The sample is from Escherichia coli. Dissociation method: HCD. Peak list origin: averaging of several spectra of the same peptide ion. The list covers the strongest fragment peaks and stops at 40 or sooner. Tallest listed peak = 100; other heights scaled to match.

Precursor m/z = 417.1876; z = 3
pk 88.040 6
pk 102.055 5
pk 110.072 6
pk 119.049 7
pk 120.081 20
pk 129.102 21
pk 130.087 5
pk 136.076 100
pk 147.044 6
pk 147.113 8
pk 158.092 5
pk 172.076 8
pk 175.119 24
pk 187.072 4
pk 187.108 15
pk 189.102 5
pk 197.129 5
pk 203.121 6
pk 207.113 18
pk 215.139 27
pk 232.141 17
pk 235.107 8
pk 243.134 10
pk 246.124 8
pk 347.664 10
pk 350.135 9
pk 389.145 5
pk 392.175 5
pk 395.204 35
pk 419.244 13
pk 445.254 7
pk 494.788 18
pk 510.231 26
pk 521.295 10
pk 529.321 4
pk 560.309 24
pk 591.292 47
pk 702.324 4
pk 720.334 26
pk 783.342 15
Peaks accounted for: 175.119: y1, 232.141: y2, 395.204: y3, 510.231: y4, 235.107: b2, 350.135: b3, 158.092: y1-NH3, 783.342: y7-H2O, 392.175: y7-H2O(2+), 207.113: a2, 187.072: int. AD, 88.040: imm D, 120.081: imm F, 136.076: imm Y
Likeliest peptide: YADVGSFDYGR 98%
PTMs: none
Formula: C56H76N14O19
Monoisotopic mass: 1248.5411 Da
Cleavages seen: 6 of 10
Protein: Outer membrane porin F (ompF, P02931)
Residues: 112-122
Residues the ladder does not order: Y1-A2, V4-F7